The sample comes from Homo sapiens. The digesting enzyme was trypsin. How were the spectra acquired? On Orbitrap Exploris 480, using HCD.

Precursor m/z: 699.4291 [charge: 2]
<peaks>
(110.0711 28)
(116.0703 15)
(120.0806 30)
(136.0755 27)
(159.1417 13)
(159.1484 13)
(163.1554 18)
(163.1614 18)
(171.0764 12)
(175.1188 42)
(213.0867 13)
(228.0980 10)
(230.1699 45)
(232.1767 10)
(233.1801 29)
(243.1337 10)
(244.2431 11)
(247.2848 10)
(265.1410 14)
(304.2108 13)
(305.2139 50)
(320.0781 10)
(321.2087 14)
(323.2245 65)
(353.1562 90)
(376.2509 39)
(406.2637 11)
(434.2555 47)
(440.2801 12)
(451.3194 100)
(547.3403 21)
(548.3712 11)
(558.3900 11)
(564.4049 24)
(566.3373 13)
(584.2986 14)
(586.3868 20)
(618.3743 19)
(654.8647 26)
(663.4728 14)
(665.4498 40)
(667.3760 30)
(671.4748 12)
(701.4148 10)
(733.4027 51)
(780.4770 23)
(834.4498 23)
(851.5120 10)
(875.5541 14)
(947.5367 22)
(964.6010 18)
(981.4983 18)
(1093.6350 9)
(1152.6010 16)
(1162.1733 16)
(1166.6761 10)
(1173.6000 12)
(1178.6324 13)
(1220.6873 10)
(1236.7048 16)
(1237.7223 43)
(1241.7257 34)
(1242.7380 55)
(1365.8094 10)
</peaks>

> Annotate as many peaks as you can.
  451.32 y1
  564.40 y2
  665.45 y3
  780.48 y4
  851.51 y5
  964.60 y6
  434.26 b1
  547.34 b2
  618.37 b3
  733.40 b4
  834.45 b5
  947.54 b6
  406.26 a1
  305.21 tag ion

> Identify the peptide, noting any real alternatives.
(tmtpro)-ELAN(deam)TIK(tmtpro) [99%]

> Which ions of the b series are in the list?
b1, b2, b3, b4, b5 and b6.

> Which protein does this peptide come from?
Protein S100-A12 (S100A12, P80511), residues 40 to 46.